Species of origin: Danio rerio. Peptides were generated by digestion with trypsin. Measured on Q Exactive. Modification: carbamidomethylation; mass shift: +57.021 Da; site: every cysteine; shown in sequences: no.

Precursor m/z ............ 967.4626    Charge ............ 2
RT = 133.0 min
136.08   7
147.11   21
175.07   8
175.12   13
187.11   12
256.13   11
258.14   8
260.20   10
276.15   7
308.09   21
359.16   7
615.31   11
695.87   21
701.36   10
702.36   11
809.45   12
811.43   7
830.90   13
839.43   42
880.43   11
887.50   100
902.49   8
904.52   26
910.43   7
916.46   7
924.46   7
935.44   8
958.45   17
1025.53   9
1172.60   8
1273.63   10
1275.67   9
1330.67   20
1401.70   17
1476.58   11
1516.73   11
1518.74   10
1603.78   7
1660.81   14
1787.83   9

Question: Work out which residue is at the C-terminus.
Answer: K (lysine).

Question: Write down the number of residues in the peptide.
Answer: Peptide length = 18 residues.

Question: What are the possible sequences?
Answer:
* SSVGSDAGTFTDRYTIEK [near certain, 99%]

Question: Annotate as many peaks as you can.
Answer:
| m/z | ion |
|---|---|
| 147.11 | y(1) |
| 276.15 | y(2) |
| 809.45 | y(6) |
| 924.46 | y(7) |
| 1025.53 | y(8) |
| 1172.60 | y(9) |
| 1273.63 | y(10) |
| 1330.67 | y(11) |
| 1401.70 | y(12) |
| 701.36 | y(12)^2 |
| 1516.73 | y(13) |
| 1603.78 | y(14) |
| 1660.81 | y(15) |
| 830.90 | y(15)^2 |
| 880.43 | y(16)^2 |
| 175.07 | b(2) |
| 1787.83 | b(17) |
| 258.14 | y(2)-18 |
| 256.13 | b(3)-18 |
| 958.45 | precursor-18^2 |
| 187.11 | internal SV |
| 359.16 | internal VGSD |
| 136.08 | immonium Y |

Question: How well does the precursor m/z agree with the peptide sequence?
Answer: Compared with the calculated m/z (967.4605), the error amounts to +2.1 ppm.

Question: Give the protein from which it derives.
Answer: Basal cell adhesion molecule isoform 1 precursor (bcam, A0AB13A3N4), residues 77 to 94.